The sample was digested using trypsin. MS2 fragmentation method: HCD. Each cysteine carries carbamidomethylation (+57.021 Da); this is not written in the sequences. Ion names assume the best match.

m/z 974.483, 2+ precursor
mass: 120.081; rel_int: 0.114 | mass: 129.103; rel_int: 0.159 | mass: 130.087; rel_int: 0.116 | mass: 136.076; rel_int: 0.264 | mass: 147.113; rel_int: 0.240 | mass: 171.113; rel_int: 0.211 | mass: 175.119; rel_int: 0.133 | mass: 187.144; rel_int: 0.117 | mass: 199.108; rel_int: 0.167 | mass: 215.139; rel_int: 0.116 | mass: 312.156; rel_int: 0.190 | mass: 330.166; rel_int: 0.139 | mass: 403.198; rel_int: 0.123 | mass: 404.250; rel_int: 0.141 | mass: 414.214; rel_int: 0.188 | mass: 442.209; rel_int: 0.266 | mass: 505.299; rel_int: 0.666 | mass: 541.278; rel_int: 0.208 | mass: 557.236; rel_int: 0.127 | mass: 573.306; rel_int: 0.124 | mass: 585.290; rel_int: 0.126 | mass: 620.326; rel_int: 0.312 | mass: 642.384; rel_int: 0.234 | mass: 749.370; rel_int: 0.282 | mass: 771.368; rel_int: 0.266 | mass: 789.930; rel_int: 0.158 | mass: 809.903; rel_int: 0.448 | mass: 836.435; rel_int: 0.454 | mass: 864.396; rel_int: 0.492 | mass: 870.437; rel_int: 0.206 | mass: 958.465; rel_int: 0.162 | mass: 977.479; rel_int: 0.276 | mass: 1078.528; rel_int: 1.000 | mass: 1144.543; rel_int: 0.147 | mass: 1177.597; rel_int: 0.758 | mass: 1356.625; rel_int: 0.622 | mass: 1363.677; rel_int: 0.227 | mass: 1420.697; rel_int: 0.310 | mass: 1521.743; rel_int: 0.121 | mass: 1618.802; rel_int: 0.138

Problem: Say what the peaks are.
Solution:
  147.113 y1 +K
  404.250 y4 +GSI
  505.299 y5 +T
  620.326 y6 +N(+0.98)
  749.370 y7 +E
  864.396 y8 +D
  977.479 y9 +I
  1078.528 y10 +T
  1177.597 y11 +V
  1363.677 y12 +W
  1420.697 y13 +G
  1521.743 y14 +T
  1618.802 y15 +P
  809.903 y15++
  215.139 b2 +LT
  330.166 b3 +D
  585.290 b6 +PTG
  771.368 b7 +W
  870.437 b8 +V
  129.103 y1-H2O
  130.087 y1-NH3
  312.156 b3-H2O
  187.144 a2
  171.113 internal PT-CO
  199.108 internal PT
  442.209 internal PTGW
  541.278 internal PTGWV

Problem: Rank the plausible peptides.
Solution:
1. LTDPTGWVTIDEN(+0.98)TGSIK, probability 0.99

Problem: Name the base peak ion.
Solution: The peak at m/z 1078.528 comes from y10, that is, the last 10 residues (TIDENTGSIK), charge 1+.